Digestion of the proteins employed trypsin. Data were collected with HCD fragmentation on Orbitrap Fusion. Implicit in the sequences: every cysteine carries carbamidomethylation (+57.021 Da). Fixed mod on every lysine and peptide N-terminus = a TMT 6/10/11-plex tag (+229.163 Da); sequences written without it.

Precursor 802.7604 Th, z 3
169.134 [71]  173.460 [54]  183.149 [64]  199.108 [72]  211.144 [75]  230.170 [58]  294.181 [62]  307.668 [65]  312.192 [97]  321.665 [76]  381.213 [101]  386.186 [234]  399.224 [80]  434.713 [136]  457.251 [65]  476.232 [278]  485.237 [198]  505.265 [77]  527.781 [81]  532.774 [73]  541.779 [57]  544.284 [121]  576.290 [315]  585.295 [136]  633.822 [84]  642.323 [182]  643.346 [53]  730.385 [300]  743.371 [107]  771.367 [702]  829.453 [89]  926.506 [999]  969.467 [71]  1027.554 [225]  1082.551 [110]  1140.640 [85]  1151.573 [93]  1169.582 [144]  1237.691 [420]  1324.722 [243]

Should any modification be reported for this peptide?
The answer is no.

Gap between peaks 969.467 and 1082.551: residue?
It works out to 113.084, which fits leucine or isoleucine (L/I) (residue mass 113.084).

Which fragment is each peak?
926.506 (y9), 771.367 (b5), 1237.691 (y12), 576.290 (b9-H2O++), 730.385 (y7), 476.232 (b7-H2O++), 1324.722 (y13), 386.186 (b5++), 1027.554 (y10), 485.237 (b7++), 642.323 (b4), 1169.582 (b9), 585.295 (b9++), 434.713 (b6++), 544.284 (y5), 1082.551 (b8), 743.371 (a5), 312.192 (internal-PTI), 1151.573 (b9-H2O), 829.453 (y8), 1140.640 (y11), 633.822 (b10++), 399.224 (internal-PTIS), 505.265 (b3), 321.665 (b4++), 211.144 (internal-PL), 532.774 (b8-H2O++), 199.108 (internal-PT), 969.467 (b7), 457.251 (y4), 183.149 (internal-PL-CO), 294.181 (internal-PTI-H2O), 230.170 (intact tag), 541.779 (b8++), 643.346 (y6)

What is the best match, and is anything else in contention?
MGSHEPTISPLTPVSVSPANR [0.99]

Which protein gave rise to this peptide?
Aquaporin-7 (AQP7, O14520), residues 304 to 324.

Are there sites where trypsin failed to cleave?
None were missed.

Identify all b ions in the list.
b3, b4, b5, b6, b7, b8, b9 and b10.

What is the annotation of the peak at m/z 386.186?
That peak, m/z 386.186, is b5++: the first 5 residues (MGSHE), charge 2+.